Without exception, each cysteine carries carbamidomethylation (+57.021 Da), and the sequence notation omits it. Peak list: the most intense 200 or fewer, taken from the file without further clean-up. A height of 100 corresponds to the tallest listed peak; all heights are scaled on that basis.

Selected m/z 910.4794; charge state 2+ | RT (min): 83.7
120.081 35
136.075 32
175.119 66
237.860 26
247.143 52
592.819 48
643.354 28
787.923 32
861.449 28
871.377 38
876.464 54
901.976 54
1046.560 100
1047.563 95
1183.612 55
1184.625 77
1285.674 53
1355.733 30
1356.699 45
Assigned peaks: 175.12 -> y(1) +R | 876.46 -> y(8) | 1046.56 -> y(10) +GL | 1183.61 -> y(11) +H | 1355.73 -> y(13) +AT | 247.14 -> b(2) +VF | 901.98 -> prec-NH3^2 | 120.08 -> imm. F | 1047.56 -> y(10)+i | 1184.63 -> y(11)+i
Top candidate: VFAFATHGLFSGPAIER
Posterior probability: 90%
Not ruled out: n/a
Mods: none | Monoisotopic mass: 1818.9417 Da | Intensity explained: 65% | Source protein: ribose-phosphate diphosphokinase (TGME49_220100, S8F5K6) | Position in protein: 484-500 | Organism: Toxoplasma gondii | Measured neutral mass: 1818.944 Da

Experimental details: Sample species: Toxoplasma gondii ME49. Sample conditions: strain: ME49; extract: in-gel tryptic digest. The sample was digested using trypsin. The experiment used Orbitrap Eclipse as its mass spectrometer.